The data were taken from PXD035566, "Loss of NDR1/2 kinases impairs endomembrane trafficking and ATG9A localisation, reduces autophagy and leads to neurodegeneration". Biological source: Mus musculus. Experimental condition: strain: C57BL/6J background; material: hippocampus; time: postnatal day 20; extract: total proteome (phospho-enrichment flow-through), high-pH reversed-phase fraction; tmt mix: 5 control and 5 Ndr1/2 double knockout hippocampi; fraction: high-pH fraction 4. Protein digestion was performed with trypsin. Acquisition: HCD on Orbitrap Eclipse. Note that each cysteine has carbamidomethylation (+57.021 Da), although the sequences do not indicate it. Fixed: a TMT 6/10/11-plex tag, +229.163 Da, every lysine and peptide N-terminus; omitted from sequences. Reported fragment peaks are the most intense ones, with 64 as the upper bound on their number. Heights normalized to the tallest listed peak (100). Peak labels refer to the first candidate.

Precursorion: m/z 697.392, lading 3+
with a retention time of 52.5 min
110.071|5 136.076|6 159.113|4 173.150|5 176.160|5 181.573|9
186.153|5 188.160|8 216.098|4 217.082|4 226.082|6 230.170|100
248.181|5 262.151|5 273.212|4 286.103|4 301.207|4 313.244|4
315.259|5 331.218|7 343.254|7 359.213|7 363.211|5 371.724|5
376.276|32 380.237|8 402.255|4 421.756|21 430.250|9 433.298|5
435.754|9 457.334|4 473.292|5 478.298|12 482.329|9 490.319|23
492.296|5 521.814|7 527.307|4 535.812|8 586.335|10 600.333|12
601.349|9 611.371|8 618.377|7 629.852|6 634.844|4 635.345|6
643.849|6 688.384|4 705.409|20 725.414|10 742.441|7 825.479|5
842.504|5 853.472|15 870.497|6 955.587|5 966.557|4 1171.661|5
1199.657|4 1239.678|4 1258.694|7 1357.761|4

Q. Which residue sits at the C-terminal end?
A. K, lysine.

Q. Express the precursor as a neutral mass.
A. Multiplying (m/z − 1.00728) by 3 gives a neutral mass of 2089.154 Da.

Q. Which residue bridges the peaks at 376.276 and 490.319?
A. Gap of 114.043 observed, consistent with residue mass 114.043 for asparagine (N).

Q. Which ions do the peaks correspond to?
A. 216.098 is int. SQ; 217.082 is int. SE; 230.170 is cleaved tag; 315.259 is a1+; 343.254 is b1+; 363.211 is b4-NH3++; 371.724 is b4++; 376.276 is y1+; 435.754 is b5++; 473.292 is y2-NH3+; 482.329 is b2-NH3+; 490.319 is y2+; 492.296 is b6++; 535.812 is b7++; 600.333 is b8++; 601.349 is y3-NH3+; 611.371 is b3-NH3+; 618.377 is y3+; 634.844 is b9-H2O++; 643.849 is b9++; 688.384 is y4-NH3+; 705.409 is y4+; 725.414 is b4-NH3+; 742.441 is b4+; 842.504 is a5+; 853.472 is b5-NH3+; 870.497 is b5+; 966.557 is b6-NH3+; 1171.661 is a8+; 1199.657 is b8+

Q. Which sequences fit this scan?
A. LRENQLSESVSQNK [secure, 99%]